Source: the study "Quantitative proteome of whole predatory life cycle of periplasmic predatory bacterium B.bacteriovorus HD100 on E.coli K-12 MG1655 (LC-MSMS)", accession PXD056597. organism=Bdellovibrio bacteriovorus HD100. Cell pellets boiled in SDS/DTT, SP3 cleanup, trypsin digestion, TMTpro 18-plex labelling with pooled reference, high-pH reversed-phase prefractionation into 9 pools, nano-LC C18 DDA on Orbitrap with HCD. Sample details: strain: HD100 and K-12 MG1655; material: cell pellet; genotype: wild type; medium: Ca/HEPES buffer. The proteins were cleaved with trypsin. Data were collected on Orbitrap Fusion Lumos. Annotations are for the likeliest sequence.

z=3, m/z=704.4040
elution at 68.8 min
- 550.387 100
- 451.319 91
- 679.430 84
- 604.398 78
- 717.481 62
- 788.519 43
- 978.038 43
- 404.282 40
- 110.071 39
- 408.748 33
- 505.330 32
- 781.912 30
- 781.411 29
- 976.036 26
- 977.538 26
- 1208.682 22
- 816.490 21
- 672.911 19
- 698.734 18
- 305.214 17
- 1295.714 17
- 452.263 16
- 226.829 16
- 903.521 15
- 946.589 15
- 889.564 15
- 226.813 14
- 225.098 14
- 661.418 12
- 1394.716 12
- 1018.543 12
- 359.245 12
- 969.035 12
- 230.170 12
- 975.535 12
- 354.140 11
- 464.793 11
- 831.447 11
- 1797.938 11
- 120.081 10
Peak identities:
451.319: y(1)+
550.387: y(2)+
679.430: y(3)+
816.490: y(4)+
408.748: y(4)++
903.521: y(5)+
452.263: y(5)++
1018.543: y(6)+
1394.716: y(10)+
404.282: b(1)+
505.330: b(2)+
604.398: b(3)+
717.481: b(4)+
788.519: b(5)+
889.564: b(6)+
946.589: b(7)+
1208.682: b(9)+
1295.714: b(10)+
781.411: b(12)++
661.418: y(3)-H2O+
698.734: p-NH3+++
225.098: internal-SH
354.140: internal-SHE
110.071: immonium H
120.081: immonium F
305.214: intact tag
781.912: b(12)++ isotope
Proposed sequence: [TMTpro]-VTVIATGFDSHEVK[TMTpro], very strong, 99%
Mods: a TMTpro tag on the N-terminus and a TMTpro tag on K14 | Elemental formula: C83[13C]14H157N19[15N]4O28 | Explained intensity: 80% | Backbone bonds with an ion: 13 of 13 | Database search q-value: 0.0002 | Protein: Cell division protein FtsZ (ftsZ, Q6MIG9) | Protein's organism: Bdellovibrio bacteriovorus | Residues the ladder does not order: none